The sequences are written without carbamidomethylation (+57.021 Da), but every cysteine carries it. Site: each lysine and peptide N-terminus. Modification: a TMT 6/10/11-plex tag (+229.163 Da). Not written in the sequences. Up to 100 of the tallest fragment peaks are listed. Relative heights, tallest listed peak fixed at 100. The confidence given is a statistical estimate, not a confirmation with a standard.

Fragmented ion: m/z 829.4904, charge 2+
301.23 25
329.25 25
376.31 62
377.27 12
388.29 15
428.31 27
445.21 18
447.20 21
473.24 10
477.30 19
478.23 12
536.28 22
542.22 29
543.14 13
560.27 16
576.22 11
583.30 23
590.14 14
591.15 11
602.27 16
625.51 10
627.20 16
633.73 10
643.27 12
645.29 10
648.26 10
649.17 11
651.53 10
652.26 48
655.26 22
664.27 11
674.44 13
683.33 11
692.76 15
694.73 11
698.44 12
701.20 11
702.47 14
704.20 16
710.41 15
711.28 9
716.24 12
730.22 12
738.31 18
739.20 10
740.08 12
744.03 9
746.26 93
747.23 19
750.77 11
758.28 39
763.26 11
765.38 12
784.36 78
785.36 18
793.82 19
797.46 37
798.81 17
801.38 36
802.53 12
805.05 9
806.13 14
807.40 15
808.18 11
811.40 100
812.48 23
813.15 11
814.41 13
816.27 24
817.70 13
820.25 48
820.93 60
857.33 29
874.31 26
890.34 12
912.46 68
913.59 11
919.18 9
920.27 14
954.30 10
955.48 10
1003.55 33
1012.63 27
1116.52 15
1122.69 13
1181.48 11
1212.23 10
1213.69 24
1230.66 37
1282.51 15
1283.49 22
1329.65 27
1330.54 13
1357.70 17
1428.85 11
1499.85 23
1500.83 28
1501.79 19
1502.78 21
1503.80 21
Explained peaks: 376.31 y1+ +K | 536.28 y2+ +C | 649.17 y3+ +L | 746.26 y4+ +P | 874.31 y5+ +Q | 1003.55 y6+ +E | 1116.52 y7+ +L | 1230.66 y8+ +N | 1329.65 y9+ +V | 329.25 b1+ +V | 428.31 b2+ +V | 542.22 b3+ +N | 655.26 b4+ +L | 784.36 b5+ +E | 912.46 b6+ +Q | 1122.69 b8+ +PL | 1282.51 b9+ +C | 301.23 a1+ | 820.25 prec-H2O++ | 377.27 y1+ 13C | 543.14 b3+ 13C | 747.23 y4+ 13C | 785.36 b5+ 13C | 913.59 b6+ 13C | 1330.54 y9+ 13C
Proposed sequence: VVNLEQPLCK (99%)
Elemental formula: C68[13C]8H130N16[15N]2O20S | Monoisotopic mass: 1656.9639 Da | Matched intensity: 36% | Precursor neutral mass: 1656.966 Da | Residues whose order the peaks leave open: none

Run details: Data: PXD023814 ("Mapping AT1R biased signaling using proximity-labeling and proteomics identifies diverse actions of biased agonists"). Sample: Homo sapiens. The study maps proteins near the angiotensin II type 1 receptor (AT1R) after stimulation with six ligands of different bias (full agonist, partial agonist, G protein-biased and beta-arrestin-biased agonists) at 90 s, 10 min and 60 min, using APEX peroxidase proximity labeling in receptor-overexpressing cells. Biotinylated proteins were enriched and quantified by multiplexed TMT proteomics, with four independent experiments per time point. Sample conditions: material: cells (streptavidin-enriched proximity-labeled proteins); genotype: doxycycline-inducible AT1R-APEX overexpression; extract: biotin-streptavidin enrichment; method: TMT multiplexed labeling, Orbitrap. Protein cleavage by trypsin. Which fragmentation method? CID. Low-resolution MS/MS; allow 0.5 m/z on fragment masses.